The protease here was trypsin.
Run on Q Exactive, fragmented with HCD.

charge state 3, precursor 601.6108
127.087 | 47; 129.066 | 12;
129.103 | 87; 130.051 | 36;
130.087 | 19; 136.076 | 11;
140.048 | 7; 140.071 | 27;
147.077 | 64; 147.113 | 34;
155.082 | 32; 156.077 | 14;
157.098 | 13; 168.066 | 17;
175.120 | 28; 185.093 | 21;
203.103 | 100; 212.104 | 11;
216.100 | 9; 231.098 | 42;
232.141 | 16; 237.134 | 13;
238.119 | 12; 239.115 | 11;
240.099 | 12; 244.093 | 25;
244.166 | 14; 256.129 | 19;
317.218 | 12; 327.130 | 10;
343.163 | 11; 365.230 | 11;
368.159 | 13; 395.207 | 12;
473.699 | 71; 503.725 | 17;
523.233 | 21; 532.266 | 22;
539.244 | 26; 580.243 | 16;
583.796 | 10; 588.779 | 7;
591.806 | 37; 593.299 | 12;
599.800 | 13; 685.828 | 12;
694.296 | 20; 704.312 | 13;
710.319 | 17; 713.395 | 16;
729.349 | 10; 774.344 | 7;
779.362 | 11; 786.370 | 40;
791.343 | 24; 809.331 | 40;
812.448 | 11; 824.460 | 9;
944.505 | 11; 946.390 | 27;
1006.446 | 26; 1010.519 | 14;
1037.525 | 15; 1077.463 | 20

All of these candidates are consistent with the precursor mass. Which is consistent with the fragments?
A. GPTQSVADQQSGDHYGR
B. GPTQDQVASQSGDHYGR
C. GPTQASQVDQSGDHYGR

Answer: B, GPTQDQVASQSGDHYGR. Matched ions (b and y): 10 for A, 15 for B and 10 for C.

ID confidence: almost certain
Fragment ions: 127.087 = a2 | 136.076 = imm Y | 155.082 = b2 | 175.120 = y1 | 232.141 = y2 | 238.119 = b3-H2O | 256.129 = b3 | 343.163 = DQV internal | 395.207 = y3 | 503.725 = y9 2+ | 532.266 = y4 | 539.244 = y10 2+ | 588.779 = y11 2+ | 704.312 = y6 | 710.319 = y13 2+ | 774.344 = y14 2+ | 779.362 = b8-H2O | 791.343 = y7 | 1006.446 = y9 | 1077.463 = y10